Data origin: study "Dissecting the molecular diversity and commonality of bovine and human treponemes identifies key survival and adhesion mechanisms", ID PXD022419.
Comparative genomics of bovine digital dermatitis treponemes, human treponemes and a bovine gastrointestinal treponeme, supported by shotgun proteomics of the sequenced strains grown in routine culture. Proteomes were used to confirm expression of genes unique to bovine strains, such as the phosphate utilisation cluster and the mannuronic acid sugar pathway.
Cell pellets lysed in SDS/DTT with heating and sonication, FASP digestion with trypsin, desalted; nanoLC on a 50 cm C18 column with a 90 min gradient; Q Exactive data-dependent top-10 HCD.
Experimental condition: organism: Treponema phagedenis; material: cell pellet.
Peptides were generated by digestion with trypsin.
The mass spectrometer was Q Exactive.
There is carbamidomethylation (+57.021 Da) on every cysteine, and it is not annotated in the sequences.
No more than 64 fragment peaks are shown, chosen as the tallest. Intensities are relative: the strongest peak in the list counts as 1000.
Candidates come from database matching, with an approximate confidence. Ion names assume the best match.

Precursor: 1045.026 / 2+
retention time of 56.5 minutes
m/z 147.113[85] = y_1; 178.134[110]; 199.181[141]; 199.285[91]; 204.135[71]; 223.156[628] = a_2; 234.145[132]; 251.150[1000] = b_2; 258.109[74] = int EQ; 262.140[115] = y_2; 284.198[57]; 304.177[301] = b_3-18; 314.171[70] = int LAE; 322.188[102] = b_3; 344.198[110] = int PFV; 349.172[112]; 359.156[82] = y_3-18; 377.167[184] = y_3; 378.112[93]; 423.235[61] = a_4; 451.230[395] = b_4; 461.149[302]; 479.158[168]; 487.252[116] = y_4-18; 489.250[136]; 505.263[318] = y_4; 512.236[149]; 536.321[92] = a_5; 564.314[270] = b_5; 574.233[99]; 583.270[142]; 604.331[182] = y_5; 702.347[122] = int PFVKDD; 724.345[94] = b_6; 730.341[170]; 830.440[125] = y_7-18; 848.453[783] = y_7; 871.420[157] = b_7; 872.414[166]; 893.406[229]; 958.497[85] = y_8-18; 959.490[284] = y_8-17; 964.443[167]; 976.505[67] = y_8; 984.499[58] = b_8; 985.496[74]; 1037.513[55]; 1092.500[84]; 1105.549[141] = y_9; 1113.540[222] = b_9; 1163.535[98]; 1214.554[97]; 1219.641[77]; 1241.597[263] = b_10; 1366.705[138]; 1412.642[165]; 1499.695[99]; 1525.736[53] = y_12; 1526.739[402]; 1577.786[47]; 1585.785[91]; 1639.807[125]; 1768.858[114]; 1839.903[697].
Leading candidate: HLAEICFLEQPFVKDDK
P(correct): 0.99
Not ruled out: nothing close
Mods: only the fixed ones | Chemical formula: C95H145N23O28S | Bond coverage: 14 of 16 | Protein match: Elongation factor Ts (tsf, A0A0B7GS02)